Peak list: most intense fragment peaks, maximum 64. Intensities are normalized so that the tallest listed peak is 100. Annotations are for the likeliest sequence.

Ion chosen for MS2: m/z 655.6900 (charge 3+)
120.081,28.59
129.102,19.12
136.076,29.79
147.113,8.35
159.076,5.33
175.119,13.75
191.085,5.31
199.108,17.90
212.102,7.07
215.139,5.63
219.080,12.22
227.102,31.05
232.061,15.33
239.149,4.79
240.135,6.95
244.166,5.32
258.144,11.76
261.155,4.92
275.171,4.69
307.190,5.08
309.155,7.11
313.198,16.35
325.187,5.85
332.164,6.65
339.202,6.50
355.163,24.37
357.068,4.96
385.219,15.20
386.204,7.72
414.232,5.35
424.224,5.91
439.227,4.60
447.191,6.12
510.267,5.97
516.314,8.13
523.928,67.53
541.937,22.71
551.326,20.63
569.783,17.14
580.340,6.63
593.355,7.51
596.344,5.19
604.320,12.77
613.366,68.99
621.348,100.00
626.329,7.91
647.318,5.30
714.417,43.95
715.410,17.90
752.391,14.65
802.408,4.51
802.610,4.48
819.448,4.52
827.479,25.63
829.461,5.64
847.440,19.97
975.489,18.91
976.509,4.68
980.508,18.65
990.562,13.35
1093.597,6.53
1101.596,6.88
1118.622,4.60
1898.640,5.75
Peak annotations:
147.11 y1+
275.17 y2+
516.31 y4+
613.37 y5+
307.19 y5++
714.42 y6+
990.56 y8+
1118.62 y9+
313.20 b3+
621.35 b6+
847.44 b8+
424.22 b8++
975.49 b9+
569.78 b10++
626.33 b11++
258.14 y2-NH3+
385.22 y3-H2O+
386.20 y3-NH3+
596.34 y5-NH3+
1101.60 y9-NH3+
604.32 b6-NH3+
129.10 a2+
593.36 a6+
819.45 a8+
199.11 internal TP
212.10 internal PN
215.14 internal LT
227.10 internal PE
309.16 internal PPN
339.20 internal PLQ
355.16 internal PEQ
136.08 immonium Y
Best hit: GVRPPNPEQYLTPLQQK
Probability: 0.99
Modifications: none | Molecular formula: C88H141N25O26 | Theoretical neutral mass: 1964.0480 Da | Explained intensity: 60% | From protein: Syntabulin (SYBU, Q9NX95)

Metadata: Sample origin: Homo sapiens. For these spectra the fragmentation method was HCD.